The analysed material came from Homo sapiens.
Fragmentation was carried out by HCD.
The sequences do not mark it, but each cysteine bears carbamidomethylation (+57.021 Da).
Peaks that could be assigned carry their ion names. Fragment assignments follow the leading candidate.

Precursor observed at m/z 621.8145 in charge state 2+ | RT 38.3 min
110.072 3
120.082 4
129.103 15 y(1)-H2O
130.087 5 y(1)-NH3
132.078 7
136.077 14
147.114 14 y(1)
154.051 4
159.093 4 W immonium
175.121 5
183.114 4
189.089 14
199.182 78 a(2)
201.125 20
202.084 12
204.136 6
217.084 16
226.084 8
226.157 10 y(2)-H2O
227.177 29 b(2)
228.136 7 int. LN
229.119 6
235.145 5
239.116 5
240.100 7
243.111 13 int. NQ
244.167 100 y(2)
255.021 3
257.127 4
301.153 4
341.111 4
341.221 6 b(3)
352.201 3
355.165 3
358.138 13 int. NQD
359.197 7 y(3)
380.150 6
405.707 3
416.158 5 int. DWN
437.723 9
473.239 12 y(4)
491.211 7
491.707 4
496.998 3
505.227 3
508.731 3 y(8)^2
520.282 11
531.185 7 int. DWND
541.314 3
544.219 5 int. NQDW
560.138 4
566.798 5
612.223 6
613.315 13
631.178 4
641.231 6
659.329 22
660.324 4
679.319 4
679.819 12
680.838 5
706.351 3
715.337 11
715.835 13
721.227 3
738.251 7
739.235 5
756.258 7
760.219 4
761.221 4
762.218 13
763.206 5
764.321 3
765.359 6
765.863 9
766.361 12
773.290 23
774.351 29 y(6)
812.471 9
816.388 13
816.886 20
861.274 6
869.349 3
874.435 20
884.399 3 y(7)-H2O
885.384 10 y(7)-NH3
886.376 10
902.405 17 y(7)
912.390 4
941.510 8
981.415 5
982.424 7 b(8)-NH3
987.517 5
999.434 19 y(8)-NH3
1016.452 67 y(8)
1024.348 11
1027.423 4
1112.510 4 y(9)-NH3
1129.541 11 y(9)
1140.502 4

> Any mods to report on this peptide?
No modifications to list.

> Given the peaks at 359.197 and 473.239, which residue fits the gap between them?
Delta = 114.042; match: asparagine (N) (residue mass 114.043).

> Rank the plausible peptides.
ILNQDWNDPK
Estimated confidence: 99%

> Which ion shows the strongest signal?
m/z 244.167 corresponds to y(2), i.e. the last 2 residues (PK), charge 1+.

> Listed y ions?
y1, y2, y3, y4, y6, y7, y8 and y9.